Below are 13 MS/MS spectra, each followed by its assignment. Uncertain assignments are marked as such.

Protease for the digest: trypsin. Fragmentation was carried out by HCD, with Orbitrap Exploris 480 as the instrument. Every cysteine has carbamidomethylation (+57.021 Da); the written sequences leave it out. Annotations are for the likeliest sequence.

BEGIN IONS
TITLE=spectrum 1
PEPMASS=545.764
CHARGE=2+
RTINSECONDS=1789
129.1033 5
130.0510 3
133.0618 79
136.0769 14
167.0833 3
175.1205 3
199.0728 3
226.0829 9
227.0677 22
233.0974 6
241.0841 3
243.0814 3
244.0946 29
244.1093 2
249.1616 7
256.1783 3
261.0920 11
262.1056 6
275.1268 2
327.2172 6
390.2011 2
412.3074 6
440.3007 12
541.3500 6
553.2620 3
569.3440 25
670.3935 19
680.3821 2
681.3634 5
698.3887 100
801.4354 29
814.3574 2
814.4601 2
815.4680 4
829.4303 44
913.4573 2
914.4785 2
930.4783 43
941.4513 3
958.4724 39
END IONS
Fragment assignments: 133.0618 (y1), 262.1056 (y2), 256.1783 (b2), 327.2172 (b3), 440.3007 (b4), 569.3440 (b5), 698.3887 (b6), 829.4303 (b7), 958.4724 (b8), 244.0946 (y2-H2O), 680.3821 (b6-H2O), 681.3634 (b6-NH3), 941.4513 (b8-NH3), 412.3074 (a4), 541.3500 (a5), 670.3935 (a6), 801.4354 (a7), 930.4783 (a8), 233.0974 (internal-EM-CO), 243.0814 (internal-EM-H2O), 261.0920 (internal-EM)
Top candidate: RVALEEMEN (0.99)
Modifications: none; Matched intensity: 84%

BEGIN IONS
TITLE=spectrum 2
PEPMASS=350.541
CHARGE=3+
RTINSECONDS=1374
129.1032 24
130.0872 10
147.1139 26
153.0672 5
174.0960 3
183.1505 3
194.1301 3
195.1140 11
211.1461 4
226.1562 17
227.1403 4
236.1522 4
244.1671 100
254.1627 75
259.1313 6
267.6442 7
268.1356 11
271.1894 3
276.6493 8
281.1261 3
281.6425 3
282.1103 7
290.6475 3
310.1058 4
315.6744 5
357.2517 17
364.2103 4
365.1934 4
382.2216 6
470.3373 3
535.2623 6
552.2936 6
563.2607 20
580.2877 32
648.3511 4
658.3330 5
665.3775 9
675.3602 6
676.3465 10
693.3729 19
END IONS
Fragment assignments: 147.1139 (y1), 244.1671 (y2), 357.2517 (y3), 470.3373 (y4), 254.1627 (b2), 382.2216 (b3), 580.2877 (b5), 290.6475 (b5++), 693.3729 (b6), 129.1032 (y1-H2O), 130.0872 (y1-NH3), 226.1562 (y2-H2O), 227.1403 (y2-NH3), 236.1522 (b2-H2O), 364.2103 (b3-H2O), 365.1934 (b3-NH3), 563.2607 (b5-NH3), 281.6425 (b5-H2O++), 675.3602 (b6-H2O), 676.3465 (b6-NH3), 552.2936 (a5), 665.3775 (a6), 183.1505 (internal-IP-CO), 211.1461 (internal-IP)
Top candidate: RPQS(-18.01)EIIPK (0.45); alternatively RPQSE(-18.01)IIPK (0.40)

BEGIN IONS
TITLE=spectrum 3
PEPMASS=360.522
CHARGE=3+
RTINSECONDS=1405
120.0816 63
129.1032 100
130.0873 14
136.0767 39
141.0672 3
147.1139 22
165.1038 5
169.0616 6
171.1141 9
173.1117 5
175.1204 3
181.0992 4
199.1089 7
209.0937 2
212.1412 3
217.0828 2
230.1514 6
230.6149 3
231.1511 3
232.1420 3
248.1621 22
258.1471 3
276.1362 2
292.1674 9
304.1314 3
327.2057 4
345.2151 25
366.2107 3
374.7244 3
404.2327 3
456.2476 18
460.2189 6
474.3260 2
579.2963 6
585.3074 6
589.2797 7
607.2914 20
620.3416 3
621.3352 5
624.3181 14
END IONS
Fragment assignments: 147.1139 (y1), 248.1621 (y2), 345.2151 (y3), 173.1117 (y3++), 620.3416 (y5), 374.7244 (y6++), 169.0616 (b2), 460.2189 (b4), 230.6149 (b4++), 607.2914 (b5), 129.1032 (y1-H2O), 130.0873 (y1-NH3), 230.1514 (y2-H2O), 327.2057 (y3-H2O), 366.2107 (y6-NH3++), 589.2797 (b5-H2O), 141.0672 (a2), 304.1314 (a3), 579.2963 (a5), 171.1141 (internal-PT-CO), 181.0992 (internal-PT-H2O), 199.1089 (internal-PT), 276.1362 (internal-FQ), 292.1674 (internal-YK), 404.2327 (internal-KFQ), 120.0816 (imm F), 136.0767 (imm Y)
Top candidate: (-18.01)-EGYKFQPTK (0.70)

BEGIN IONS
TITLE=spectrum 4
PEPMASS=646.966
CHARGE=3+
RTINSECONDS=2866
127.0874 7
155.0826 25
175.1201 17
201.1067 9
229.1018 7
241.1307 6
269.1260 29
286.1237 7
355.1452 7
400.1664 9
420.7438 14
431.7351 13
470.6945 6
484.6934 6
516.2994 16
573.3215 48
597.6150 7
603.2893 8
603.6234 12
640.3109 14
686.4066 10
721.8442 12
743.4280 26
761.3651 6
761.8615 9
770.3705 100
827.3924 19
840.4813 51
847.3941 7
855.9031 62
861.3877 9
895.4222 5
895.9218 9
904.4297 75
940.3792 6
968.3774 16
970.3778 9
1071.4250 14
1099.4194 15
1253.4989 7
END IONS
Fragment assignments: 175.1201 (y1), 516.2994 (y4), 573.3215 (y5), 686.4066 (y6), 743.4280 (y7), 840.4813 (y8), 420.7438 (y8++), 640.3109 (y12++), 721.8442 (y13++), 770.3705 (y14++), 827.3924 (y15++), 855.9031 (y16++), 904.4297 (y17++), 603.2893 (y17+++), 229.1018 (b2), 286.1237 (b3), 400.1664 (b4), 1099.4194 (b10), 1253.4989 (b12), 761.3651 (y14-H2O++), 761.8615 (y14-NH3++), 847.3941 (y16-NH3++), 895.4222 (y17-H2O++), 895.9218 (y17-NH3++), 201.1067 (a2), 1071.4250 (a10), 127.0874 (internal-PG-CO), 155.0826 (internal-PG), 269.1260 (internal-PGN), 603.6234 (y17+++ isotope)
Top candidate: MPGNPYSSNEPGIGPLMR with a sodium ion in place of a proton (+21.982 Da) (unlocalised) (0.90)

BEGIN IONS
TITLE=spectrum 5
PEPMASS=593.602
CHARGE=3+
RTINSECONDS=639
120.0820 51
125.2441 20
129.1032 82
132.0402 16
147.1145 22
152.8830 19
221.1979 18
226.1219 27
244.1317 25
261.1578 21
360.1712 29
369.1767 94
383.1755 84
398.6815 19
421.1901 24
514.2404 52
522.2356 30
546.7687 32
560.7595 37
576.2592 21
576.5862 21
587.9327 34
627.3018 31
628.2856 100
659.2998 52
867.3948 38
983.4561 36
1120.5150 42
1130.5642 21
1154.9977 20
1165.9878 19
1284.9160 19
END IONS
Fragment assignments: 147.1145 (y1), 261.1578 (y2), 421.1901 (y3), 522.2356 (y4), 659.2998 (y5), 398.6815 (y6++), 867.3948 (y7), 576.2592 (y9++), 514.2404 (b4), 628.2856 (b5), 383.1755 (b6++), 983.4561 (b8), 1120.5150 (b9), 560.7595 (b9++), 129.1032 (y1-H2O), 244.1317 (y2-NH3), 587.9327 (parent-NH3+++), 120.0820 (imm F)
Top candidate: RQNN(+0.98)NHFAHHTCNK (0.65); alternatively RQN(+0.98)NNHFAHHTCNK (0.20); alternatively RQ(+0.98)NNNHFAHHTCNK (0.05); alternatively RQNNN(+0.98)HFAHHTCNK (0.05)

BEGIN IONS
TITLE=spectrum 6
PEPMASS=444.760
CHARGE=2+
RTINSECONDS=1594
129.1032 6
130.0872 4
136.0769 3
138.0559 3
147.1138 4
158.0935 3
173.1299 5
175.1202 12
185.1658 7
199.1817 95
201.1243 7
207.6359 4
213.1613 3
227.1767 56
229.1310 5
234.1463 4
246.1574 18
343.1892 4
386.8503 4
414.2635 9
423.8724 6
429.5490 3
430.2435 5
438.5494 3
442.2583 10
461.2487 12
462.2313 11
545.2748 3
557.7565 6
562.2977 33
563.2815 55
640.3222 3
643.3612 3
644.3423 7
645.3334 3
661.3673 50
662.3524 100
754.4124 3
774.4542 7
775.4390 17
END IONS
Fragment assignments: 175.1202 (y1), 246.1574 (y2), 462.2313 (y4), 563.2815 (y5), 662.3524 (y6), 775.4390 (y7), 227.1767 (b2), 643.3612 (b6), 158.0935 (y1-NH3), 229.1310 (y2-NH3), 545.2748 (y5-H2O), 644.3423 (y6-H2O), 645.3334 (y6-NH3), 199.1817 (a2), 173.1299 (internal-VT-CO), 185.1658 (internal-LV-CO), 201.1243 (internal-VT), 213.1613 (internal-LV)
Top candidate: LLVTSQ(+0.98)AR (0.90)
Modifications: deamidation on Q6; Matched intensity: 68%

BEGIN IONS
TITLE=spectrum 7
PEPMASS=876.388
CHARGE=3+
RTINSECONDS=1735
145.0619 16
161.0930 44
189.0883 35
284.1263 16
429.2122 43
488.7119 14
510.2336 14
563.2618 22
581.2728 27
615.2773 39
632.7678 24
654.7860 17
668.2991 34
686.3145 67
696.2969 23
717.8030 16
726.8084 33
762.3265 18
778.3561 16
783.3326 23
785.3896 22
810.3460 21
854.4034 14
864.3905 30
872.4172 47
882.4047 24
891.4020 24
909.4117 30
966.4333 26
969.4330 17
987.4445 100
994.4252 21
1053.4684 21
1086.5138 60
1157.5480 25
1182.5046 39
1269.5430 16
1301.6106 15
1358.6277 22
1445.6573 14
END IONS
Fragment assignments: 429.2122 (y4), 615.2773 (y6), 686.3145 (y7), 785.3896 (y8), 872.4172 (y9), 987.4445 (y10), 1086.5138 (y11), 1157.5480 (y12), 1301.6106 (y14), 1358.6277 (y15), 1445.6573 (y16), 189.0883 (b2), 810.3460 (b9), 909.4117 (b10), 966.4333 (b11), 1053.4684 (b12), 1182.5046 (b13), 1269.5430 (b14), 668.2991 (y7-H2O), 854.4034 (y9-H2O), 969.4330 (y10-H2O), 891.4020 (b10-H2O), 654.7860 (b15-H2O++), 726.8084 (b17-H2O++), 762.3265 (b18-H2O++), 161.0930 (a2), 145.0619 (internal-GS), 284.1263 (internal-PAD)
Top candidate: TSPADHGGSVGSESGGSAVDSVAGEHSVS (0.99)
Modifications: none; Matched intensity: 77%

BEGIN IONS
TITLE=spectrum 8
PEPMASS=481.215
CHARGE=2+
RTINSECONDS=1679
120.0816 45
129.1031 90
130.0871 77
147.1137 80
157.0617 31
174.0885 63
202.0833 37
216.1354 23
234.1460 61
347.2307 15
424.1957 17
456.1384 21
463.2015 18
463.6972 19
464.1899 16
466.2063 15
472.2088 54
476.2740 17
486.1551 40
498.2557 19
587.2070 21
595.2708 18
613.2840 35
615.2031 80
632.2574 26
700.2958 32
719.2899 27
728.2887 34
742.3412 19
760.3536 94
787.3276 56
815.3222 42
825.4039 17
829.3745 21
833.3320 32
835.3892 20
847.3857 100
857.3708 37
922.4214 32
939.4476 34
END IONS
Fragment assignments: 147.1137 (y1), 234.1460 (y2), 347.2307 (y3), 476.2740 (y4), 613.2840 (y5), 760.3536 (y6), 847.3857 (y7), 424.1957 (y7++), 202.0833 (b2), 615.2031 (b5), 728.2887 (b6), 815.3222 (b7), 129.1031 (y1-H2O), 130.0871 (y1-NH3), 216.1354 (y2-H2O), 595.2708 (y5-H2O), 742.3412 (y6-H2O), 829.3745 (y7-H2O), 174.0885 (a2), 587.2070 (a5), 700.2958 (a6), 787.3276 (a7), 472.2088 (parent-H2O++), 120.0816 (imm F)
Top candidate: NSFDELSK with a sodium ion in place of a proton (+21.982 Da) (unlocalised) (0.90)

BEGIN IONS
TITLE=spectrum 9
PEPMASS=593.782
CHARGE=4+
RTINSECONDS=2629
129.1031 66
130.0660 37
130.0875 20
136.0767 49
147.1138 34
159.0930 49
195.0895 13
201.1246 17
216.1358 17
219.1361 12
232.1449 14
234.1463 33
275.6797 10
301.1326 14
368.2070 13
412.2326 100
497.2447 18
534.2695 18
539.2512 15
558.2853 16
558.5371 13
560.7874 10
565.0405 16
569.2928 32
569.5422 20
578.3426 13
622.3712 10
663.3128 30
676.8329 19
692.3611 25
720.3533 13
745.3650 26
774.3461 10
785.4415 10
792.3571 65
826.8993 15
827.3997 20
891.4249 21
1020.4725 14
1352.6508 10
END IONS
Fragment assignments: 147.1138 (y1), 234.1463 (y2), 534.2695 (y4), 663.3128 (y5), 792.3571 (y6), 891.4249 (y7), 745.3650 (y12++), 497.2447 (y12+++), 826.8993 (y13++), 720.3533 (b6), 1020.4725 (b8), 539.2512 (b9++), 1352.6508 (b11), 676.8329 (b11++), 129.1031 (y1-H2O), 130.0875 (y1-NH3), 216.1358 (y2-H2O), 774.3461 (y6-H2O), 412.2326 (b4-H3PO4), 622.3712 (b6-H3PO4), 785.4415 (b7-H3PO4), 692.3611 (b12-H3PO4++), 569.2928 (parent-H3PO4++++), 195.0895 (internal-HG), 301.1326 (internal-YH), 136.0767 (imm Y), 159.0930 (imm W), 569.5422 (parent-H3PO4++++ isotope), 827.3997 (y13++ isotope)
Top candidate: RATT(+79.97)PLYHGFKEVEENWSK (0.75); alternatively RAT(+79.97)TPLYHGFKEVEENWSK (0.20)

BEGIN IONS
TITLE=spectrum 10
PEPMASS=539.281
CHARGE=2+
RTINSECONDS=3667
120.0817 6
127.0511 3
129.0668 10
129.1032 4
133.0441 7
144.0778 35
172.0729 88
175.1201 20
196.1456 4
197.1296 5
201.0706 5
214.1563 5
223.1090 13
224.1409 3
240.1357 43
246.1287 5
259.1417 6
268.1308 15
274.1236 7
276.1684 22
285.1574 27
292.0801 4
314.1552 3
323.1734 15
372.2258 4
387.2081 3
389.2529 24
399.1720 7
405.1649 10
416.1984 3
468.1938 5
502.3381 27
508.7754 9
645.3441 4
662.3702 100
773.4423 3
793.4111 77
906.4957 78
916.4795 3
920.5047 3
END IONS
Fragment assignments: 175.1201 (y1), 276.1684 (y2), 389.2529 (y3), 502.3381 (y4), 662.3702 (y5), 793.4111 (y6), 906.4957 (y7), 172.0729 (b1), 285.1574 (b2), 416.1984 (b3), 259.1417 (y2-NH3), 372.2258 (y3-NH3), 645.3441 (y5-NH3), 323.1734 (y5-NH3++), 268.1308 (b2-NH3), 399.1720 (b3-NH3), 144.0778 (a1), 246.1287 (internal-CL-CO), 274.1236 (internal-CL), 292.0801 (internal-MC), 387.2081 (internal-CLL), 405.1649 (internal-LMC), 133.0441 (imm C(cam))
Top candidate: (+43.01)-QLMCLLTR (0.85)
Modifications: carbamylation on the N-terminus; Matched intensity: 82%

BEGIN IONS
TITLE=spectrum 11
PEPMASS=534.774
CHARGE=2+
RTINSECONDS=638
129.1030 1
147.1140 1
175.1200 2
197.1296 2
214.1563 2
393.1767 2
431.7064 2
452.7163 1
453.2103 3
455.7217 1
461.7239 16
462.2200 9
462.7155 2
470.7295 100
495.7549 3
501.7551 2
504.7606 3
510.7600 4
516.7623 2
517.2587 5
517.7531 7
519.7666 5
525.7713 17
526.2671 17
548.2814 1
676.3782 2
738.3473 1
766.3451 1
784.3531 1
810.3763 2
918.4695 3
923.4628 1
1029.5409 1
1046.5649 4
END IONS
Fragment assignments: no ion series assigned
Top candidate: no peptide assigned

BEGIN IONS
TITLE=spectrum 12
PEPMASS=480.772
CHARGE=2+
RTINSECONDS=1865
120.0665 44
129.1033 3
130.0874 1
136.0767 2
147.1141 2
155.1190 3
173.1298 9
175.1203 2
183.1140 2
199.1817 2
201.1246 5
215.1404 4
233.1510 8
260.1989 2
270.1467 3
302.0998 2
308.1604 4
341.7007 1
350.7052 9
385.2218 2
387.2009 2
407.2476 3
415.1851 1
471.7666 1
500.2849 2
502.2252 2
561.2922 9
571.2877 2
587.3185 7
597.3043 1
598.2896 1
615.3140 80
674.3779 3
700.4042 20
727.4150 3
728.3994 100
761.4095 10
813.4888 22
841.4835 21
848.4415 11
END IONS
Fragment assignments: 120.0665 (y1), 233.1510 (y2), 385.2218 (b3), 615.3140 (b5), 308.1604 (b5++), 728.3994 (b6), 841.4835 (b7), 215.1404 (y2-H2O), 597.3043 (b5-H2O), 598.2896 (b5-NH3), 201.1246 (a2), 587.3185 (a5), 700.4042 (a6), 813.4888 (a7), 471.7666 (parent-H2O++), 387.2009 (internal-RTE), 500.2849 (internal-RTEI), 502.2252 (internal-DRTE)
Top candidate: LDRTEIIT (0.95)
Modifications: none; Matched intensity: 79%

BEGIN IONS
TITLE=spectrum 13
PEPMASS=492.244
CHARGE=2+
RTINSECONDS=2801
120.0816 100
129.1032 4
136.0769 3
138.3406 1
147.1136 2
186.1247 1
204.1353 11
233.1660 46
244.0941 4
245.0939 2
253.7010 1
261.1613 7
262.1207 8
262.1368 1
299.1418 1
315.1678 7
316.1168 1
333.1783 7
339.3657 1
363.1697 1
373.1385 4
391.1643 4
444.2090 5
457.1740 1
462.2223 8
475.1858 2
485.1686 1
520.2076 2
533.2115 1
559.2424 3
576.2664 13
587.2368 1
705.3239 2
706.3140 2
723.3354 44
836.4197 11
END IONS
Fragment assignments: 147.1136 (y1), 204.1353 (y2), 333.1783 (y3), 462.2223 (y4), 576.2664 (y5), 723.3354 (y6), 836.4197 (y7), 261.1613 (b2), 129.1032 (y1-H2O), 186.1247 (y2-H2O), 315.1678 (y3-H2O), 444.2090 (y4-H2O), 559.2424 (y5-NH3), 705.3239 (y6-H2O), 706.3140 (y6-NH3), 233.1660 (a2), 244.0941 (internal-NE), 262.1207 (internal-FN), 316.1168 (internal-EEG), 373.1385 (internal-NEE), 391.1643 (internal-FNE), 520.2076 (internal-FNEE), 120.0816 (imm F)
Top candidate: FLFNEEGK (0.99)
Modifications: none; Matched intensity: 94%